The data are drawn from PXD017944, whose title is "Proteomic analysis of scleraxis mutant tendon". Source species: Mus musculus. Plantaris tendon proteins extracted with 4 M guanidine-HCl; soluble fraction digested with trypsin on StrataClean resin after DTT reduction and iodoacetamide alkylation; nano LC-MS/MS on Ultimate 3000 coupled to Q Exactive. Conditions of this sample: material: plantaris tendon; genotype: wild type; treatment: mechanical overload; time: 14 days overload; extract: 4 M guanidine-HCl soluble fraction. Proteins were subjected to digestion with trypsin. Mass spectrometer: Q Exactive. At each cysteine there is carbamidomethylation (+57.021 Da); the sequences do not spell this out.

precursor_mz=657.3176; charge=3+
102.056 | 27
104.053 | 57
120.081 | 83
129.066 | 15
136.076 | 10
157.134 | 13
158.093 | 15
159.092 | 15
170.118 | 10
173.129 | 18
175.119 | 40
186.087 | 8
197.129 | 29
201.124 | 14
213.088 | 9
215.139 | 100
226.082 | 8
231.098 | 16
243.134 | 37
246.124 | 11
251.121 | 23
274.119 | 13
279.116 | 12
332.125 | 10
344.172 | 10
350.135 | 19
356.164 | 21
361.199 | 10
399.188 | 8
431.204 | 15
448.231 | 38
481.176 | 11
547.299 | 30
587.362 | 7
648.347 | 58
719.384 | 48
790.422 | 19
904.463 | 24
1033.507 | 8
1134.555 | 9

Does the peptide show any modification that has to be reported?
No reportable modification.

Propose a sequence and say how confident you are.
EIMFSDITENAATVSWR
Probability: 99%
Other contenders: none

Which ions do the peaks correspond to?
102.06 a1 | 104.05 Imm-M | 120.08 Imm-F | 158.09 y1-NH3 | 159.09 Imm-W | 173.13 int(TV-CO) | 175.12 y1 | 186.09 int(NA) | 201.12 int(TV) | 213.09 int(TE-H2O) | 215.14 a2 | 231.10 int(TE) | 243.13 b2 | 246.12 int(SW-CO) | 251.12 int(MF-CO) | 274.12 int(SW) | 279.12 int(MF) | 332.13 int(FSD-H2O) | 344.17 y2-NH3 | 350.14 int(FSD) | 356.16 b3-H2O | 361.20 y2 | 431.20 y3-NH3 | 448.23 y3 | 481.18 int(MFSD) | 547.30 y4 | 648.35 y5 | 719.38 y6 | 790.42 y7 | 904.46 y8 | 1033.51 y9 | 1134.56 y10

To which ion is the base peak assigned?
m/z 215.139 is identified as a2, representing the first 2 residues (EI), charge 1+, minus CO.

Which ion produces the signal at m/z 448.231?
Identity of m/z 448.231: y3 - the last 3 residues (SWR), charge 1+.

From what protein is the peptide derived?
Tenascin (Tnc, Q80YX1), residues 1624 to 1640.